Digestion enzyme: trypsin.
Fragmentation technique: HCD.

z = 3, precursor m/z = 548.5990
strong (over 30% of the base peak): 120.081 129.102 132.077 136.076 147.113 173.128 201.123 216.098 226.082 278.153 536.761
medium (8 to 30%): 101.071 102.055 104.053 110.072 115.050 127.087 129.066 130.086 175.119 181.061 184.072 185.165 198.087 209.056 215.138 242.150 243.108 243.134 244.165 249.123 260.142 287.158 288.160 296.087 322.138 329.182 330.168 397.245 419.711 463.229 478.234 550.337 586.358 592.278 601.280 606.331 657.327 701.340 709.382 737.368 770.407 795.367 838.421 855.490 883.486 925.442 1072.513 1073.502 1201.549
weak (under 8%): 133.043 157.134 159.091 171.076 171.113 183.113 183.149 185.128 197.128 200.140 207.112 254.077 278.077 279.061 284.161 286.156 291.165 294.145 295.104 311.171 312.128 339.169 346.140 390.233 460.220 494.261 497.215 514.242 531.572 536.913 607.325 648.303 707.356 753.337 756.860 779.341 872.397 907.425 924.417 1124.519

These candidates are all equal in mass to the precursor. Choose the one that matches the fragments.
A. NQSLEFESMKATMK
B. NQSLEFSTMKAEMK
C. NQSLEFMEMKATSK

Select B (NQSLEFSTMKAEMK). Series b and y, matched ions: 11 for A, 16 for B and 9 for C.

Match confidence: 0.99
Matched peaks: 147.113 = y1 | 278.153 = y2 | 478.234 = y4 | 606.331 = y5 | 737.368 = y6 | 838.421 = y7 | 419.711 = y7^2 | 925.442 = y8 | 463.229 = y8^2 | 1072.513 = y9 | 536.761 = y9^2 | 1201.549 = y10 | 601.280 = y10^2 | 701.340 = y12^2 | 243.108 = b2 | 907.425 = b8 | 129.102 = y1-18 | 130.086 = y1-17 | 260.142 = y2-18 | 460.220 = y4-18 | 592.278 = y10-18^2 | 756.860 = y13-17^2 | 226.082 = b2-17 | 312.128 = b3-18 | 311.171 = int(QSL-18) | 329.182 = int(QSL) | 330.168 = int(SLE) | 101.071 = imm Q | 102.055 = imm E | 104.053 = imm M | 120.081 = imm F